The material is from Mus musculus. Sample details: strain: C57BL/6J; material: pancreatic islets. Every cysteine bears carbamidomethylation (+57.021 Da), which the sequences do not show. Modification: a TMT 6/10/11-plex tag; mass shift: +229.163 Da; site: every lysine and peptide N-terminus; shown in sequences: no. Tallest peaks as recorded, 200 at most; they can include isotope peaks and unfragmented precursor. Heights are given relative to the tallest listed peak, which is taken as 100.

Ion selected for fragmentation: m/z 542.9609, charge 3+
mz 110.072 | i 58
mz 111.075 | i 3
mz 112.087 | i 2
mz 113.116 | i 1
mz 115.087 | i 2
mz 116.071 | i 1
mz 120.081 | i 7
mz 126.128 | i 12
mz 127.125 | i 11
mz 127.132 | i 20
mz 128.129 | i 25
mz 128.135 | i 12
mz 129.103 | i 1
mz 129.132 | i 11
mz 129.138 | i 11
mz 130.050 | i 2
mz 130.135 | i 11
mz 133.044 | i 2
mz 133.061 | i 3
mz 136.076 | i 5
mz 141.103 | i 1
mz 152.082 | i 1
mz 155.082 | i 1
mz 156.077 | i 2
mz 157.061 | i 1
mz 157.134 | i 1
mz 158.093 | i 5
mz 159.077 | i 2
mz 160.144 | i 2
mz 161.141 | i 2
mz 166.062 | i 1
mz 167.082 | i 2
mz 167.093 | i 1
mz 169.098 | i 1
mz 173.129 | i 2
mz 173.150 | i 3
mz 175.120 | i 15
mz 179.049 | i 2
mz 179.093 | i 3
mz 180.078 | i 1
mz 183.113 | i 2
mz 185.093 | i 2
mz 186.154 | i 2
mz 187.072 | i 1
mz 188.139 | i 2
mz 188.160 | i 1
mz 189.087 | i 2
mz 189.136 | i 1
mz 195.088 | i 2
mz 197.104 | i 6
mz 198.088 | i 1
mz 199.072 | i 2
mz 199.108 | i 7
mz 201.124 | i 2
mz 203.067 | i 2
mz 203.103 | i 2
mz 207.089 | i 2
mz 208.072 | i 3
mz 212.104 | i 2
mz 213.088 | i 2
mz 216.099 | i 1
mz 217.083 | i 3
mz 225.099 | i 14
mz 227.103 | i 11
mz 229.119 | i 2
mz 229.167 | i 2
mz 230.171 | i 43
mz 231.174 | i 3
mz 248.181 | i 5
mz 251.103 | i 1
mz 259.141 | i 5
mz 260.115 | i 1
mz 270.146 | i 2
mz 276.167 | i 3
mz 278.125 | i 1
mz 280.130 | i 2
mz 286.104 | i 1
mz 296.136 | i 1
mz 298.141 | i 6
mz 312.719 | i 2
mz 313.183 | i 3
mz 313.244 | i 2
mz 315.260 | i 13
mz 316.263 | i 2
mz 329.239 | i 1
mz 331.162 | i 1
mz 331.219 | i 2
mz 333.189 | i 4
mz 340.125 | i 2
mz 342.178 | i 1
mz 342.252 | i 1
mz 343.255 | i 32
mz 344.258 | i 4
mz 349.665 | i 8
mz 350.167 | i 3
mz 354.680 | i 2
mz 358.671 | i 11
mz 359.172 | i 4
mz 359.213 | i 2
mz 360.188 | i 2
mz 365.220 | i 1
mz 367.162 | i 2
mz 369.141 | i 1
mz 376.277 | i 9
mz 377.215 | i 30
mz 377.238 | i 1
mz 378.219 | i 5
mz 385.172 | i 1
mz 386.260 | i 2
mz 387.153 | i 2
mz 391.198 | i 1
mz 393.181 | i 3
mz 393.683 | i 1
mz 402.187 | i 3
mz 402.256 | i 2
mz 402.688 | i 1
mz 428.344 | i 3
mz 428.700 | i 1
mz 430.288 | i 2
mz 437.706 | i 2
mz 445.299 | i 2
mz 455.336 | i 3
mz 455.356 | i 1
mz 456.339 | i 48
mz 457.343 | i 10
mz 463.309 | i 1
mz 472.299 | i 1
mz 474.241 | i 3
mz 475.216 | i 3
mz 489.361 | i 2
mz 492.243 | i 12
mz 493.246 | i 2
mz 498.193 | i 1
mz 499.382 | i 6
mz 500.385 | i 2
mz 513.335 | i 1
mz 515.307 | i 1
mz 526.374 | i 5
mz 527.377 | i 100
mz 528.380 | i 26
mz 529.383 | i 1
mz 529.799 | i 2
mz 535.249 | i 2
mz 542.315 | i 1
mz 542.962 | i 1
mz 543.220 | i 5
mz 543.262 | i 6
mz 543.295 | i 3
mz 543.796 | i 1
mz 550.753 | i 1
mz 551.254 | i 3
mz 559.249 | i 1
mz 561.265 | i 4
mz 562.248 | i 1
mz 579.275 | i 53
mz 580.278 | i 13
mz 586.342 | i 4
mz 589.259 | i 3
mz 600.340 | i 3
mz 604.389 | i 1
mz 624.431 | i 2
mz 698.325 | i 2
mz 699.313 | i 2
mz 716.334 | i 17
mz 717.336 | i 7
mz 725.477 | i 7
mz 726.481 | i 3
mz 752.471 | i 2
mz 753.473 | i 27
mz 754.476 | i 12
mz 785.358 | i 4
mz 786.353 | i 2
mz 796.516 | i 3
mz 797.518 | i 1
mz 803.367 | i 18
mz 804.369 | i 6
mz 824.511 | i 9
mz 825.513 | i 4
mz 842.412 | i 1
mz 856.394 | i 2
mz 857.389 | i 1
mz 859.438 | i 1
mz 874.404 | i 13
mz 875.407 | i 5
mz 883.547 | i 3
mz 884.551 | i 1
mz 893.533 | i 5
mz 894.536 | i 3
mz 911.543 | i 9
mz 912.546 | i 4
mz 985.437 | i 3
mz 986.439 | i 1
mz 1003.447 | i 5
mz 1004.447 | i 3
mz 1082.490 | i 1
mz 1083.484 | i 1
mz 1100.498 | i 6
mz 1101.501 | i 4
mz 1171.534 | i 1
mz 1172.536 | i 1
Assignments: y1 +R = 175.120, y2 +T = 276.167, y3 +T = 377.215, y4 +N[+0.9840] = 492.243, y5 +S = 579.275, y6 +H = 716.334, y6(2+) = 358.671, y7 +S = 803.367, y7(2+) = 402.187, y8 +A = 874.404, y8(2+) = 437.706, y9 +E = 1003.447, y10 +P = 1100.498, y10(2+) = 550.753, y11 +A = 1171.534, b1 +I = 343.255, b2 +L = 456.339, b3 +A = 527.377, b4 +P = 624.431, b5 +E = 753.473, b6 +A = 824.511, b7 +S = 911.543, y1-17 = 158.093, y2-17 = 259.141, y3-17 = 360.188, y4-17 = 475.216, y5-18 = 561.265, y5-17 = 562.248, y6-18 = 698.325, y6-17 = 699.313, y6-18(2+) = 349.665, y7-18 = 785.358, y7-18(2+) = 393.181, y8-18 = 856.394, y8-18(2+) = 428.700, y9-18 = 985.437, y10-18 = 1082.490, b7-18 = 893.533, a1 = 315.260, a2 = 428.344, a3 = 499.382, a5 = 725.477, a6 = 796.516, a7 = 883.547, parent(3+) = 542.962, internal AP-28 = 141.103, internal AS = 159.077, internal AP = 169.098, internal TT-18 = 185.093, internal N[+0.9840]T-28 = 189.087, internal SH-28 = 197.104, internal N[+0.9840]T-18 = 199.072, internal PE-28 = 199.108, internal SN[+0.9840] = 203.067, internal TT = 203.103, internal SH-18 = 207.089, internal N[+0.9840]T = 217.083, internal SH = 225.099, internal PE = 227.103, internal ASH-18 = 278.125, internal APE-18 = 280.130, internal ASH = 296.136, internal APE = 298.141, internal HSN[+0.9840] = 340.125, internal PEAS = 385.172, imm H = 110.072, imm R-17 = 112.087, whole tag = 230.171, reporter ion = 126.128, reporter ion = 127.125, reporter ion = 127.132, reporter ion = 128.129, reporter ion = 128.135, reporter ion = 129.132, reporter ion = 129.138, reporter ion = 130.135, imm H isotope = 111.075, whole tag isotope = 231.174, a1 isotope = 316.263, b1 isotope = 344.258, y6-18(2+) isotope = 350.167, y6(2+) isotope = 359.172, y3 isotope = 378.219, y7-18(2+) isotope = 393.683, y7(2+) isotope = 402.688, b2 isotope = 457.343, y4 isotope = 493.246, a3 isotope = 500.385, b3 isotope = 528.380, b3 2nd isotope = 529.383, y5 isotope = 580.278, y6 isotope = 717.336, a5 isotope = 726.481, b5 isotope = 754.476, y7-18 isotope = 786.353, a6 isotope = 797.518, y7 isotope = 804.369, b6 isotope = 825.513, y8-18 isotope = 857.389, y8 isotope = 875.407, a7 isotope = 884.551, b7-18 isotope = 894.536, b7 isotope = 912.546, y9-18 isotope = 986.439, y9 isotope = 1004.447, y10-18 isotope = 1083.484, y10 isotope = 1101.501, y11 isotope = 1172.536
ID: ILAPEASHSN[+0.9840]TTR
Conf.: very high
Elemental formula: C66[13C]4H116N19[15N]O24 | Monoisotopic mass: 1625.8576 Da | Error: +2.0 ppm | Matched intensity: 83% | Taxon: Mus musculus | Neutral mass: 1625.861 Da | Stretches of unproven order: none